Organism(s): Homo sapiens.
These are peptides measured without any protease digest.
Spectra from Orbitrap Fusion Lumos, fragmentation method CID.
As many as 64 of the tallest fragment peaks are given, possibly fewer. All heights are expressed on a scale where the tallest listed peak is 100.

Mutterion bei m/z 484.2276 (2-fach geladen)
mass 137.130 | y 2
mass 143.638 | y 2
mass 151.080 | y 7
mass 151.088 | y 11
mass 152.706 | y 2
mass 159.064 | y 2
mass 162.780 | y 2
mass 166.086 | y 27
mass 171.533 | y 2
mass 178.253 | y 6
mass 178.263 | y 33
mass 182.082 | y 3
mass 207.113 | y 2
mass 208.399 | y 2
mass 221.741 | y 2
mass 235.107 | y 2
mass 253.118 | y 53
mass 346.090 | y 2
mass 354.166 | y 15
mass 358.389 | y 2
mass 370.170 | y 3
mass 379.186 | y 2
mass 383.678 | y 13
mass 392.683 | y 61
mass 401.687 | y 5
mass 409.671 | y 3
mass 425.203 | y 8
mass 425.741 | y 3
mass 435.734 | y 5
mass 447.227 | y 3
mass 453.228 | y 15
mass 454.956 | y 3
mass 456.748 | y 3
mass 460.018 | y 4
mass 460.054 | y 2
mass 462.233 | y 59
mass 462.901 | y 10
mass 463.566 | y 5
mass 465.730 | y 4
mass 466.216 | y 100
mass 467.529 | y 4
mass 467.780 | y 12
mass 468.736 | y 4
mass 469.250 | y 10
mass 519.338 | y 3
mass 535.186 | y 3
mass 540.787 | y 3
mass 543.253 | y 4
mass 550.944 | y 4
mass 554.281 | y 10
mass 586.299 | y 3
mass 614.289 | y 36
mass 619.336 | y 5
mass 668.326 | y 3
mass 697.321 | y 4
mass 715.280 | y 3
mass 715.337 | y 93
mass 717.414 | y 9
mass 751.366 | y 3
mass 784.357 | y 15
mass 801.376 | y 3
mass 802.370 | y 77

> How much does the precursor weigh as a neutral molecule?
First m/z − 1.00728, then × 2: 966.441 Da.

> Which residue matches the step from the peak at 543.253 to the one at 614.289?
With a residue mass of 71.037, alanine (A) matches the gap of 71.036.

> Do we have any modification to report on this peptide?
No, none.

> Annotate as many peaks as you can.
y1 = 166.086, y2 = 253.118, y3 = 354.166, y4 = 425.203, b5 = 543.253, b6 = 614.289, b7 = 715.337, b8 = 802.370, b8^2+ = 401.687, y2-H2O = 235.107, b7-H2O = 697.321, b8-H2O = 784.357, b8-H2O^2+ = 392.683, a6 = 586.299

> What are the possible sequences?
READAATSF (prob. 99%)